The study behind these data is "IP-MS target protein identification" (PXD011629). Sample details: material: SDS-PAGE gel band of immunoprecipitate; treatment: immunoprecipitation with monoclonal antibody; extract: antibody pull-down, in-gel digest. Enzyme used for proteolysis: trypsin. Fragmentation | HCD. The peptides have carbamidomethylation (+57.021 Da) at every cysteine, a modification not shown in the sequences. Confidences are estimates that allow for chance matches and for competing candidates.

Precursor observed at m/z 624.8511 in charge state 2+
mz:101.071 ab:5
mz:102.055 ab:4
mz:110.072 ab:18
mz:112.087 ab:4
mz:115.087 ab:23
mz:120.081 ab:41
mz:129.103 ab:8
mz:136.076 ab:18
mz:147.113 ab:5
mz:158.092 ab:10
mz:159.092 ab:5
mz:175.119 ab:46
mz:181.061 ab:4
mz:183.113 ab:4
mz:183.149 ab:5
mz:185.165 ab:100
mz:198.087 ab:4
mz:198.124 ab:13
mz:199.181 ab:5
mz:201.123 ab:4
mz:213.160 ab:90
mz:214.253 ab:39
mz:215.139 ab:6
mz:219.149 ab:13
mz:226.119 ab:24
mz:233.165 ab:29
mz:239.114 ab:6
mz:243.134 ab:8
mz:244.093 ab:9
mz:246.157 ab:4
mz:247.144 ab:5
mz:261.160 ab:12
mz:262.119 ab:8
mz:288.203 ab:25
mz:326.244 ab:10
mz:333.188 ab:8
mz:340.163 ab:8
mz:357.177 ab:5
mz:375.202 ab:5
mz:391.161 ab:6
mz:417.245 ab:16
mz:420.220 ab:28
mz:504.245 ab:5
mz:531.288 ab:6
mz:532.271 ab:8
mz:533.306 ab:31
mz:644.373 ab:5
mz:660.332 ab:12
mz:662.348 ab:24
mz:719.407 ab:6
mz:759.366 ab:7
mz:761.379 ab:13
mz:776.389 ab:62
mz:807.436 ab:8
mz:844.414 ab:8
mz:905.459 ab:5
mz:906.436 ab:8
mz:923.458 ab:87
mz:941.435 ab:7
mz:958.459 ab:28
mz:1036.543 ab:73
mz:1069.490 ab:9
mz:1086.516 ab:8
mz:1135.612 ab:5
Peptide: LVIFNELSSAR
Posterior probability: 0.99
PTMs: none
Formula: C56H93N15O17
Precursor mass error: +0.2 ppm
Share of listed intensity explained: 67%
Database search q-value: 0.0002
Protein match: Integrator complex subunit 1 (INTS1, Q8N201)
Taxon: Homo sapiens
Observed mass: 1247.688 Da
Residues whose order the peaks leave open: none
Annotation:
- Imm-E, 102.055
- Imm-R-NH3, 112.087
- Imm-F, 120.081
- y1-NH3, 158.092
- y1, 175.119
- internal LS-H2O, 183.113
- a2, 185.165
- internal LS, 201.123
- b2, 213.160
- internal EL-CO, 215.139
- internal IF-CO, 233.165
- internal EL, 243.134
- internal NE, 244.093
- y2, 246.157
- internal IF, 261.160
- internal FN, 262.119
- b3, 326.244
- y3, 333.188
- internal NEL, 357.177
- internal IFN, 375.202
- internal FNE, 391.161
- y4, 420.220
- internal IFNE, 504.245
- y5, 533.306
- y6, 662.348
- y7-NH3, 759.366
- y7, 776.389
- y8-NH3, 906.436
- y8, 923.458
- y9, 1036.543
- y10, 1135.612